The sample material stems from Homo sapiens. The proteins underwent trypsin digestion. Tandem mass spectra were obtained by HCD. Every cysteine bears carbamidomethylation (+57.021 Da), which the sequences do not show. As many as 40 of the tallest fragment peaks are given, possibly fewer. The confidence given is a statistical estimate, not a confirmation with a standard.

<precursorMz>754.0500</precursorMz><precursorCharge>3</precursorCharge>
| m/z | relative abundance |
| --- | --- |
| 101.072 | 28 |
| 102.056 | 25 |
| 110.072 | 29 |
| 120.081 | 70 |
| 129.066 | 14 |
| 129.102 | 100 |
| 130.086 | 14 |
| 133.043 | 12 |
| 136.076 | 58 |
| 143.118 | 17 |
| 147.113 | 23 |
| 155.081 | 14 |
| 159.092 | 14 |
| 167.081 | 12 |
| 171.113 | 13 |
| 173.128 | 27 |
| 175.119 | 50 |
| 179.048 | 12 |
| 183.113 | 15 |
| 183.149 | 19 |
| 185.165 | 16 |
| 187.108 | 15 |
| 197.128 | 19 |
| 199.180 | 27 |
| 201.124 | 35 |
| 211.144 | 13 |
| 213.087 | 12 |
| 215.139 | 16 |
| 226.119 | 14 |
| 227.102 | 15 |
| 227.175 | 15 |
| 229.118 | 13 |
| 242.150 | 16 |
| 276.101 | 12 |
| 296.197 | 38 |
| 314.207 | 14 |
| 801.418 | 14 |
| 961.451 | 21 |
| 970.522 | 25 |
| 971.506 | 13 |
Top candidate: EGIQAEFVGGVLVCNN[Deamidated]QVAVR (prob. 0.25); EGIQAEFVGGVLVCN[Deamidated]NQVAVR (prob. 0.20); EGIQAEFVGGVLVCNNQ[Deamidated]VAVR (prob. 0.15)
Too few site-determining ions to place the modification firmly.
Measured neutral mass: 2259.128 Da
Explained peaks for the first candidate: imm. F = 120.08, y1 = 175.12, imm. Q = 101.07, a1 = 102.06, y8 = 961.45, y7 = 801.42, imm. C(cam) = 133.04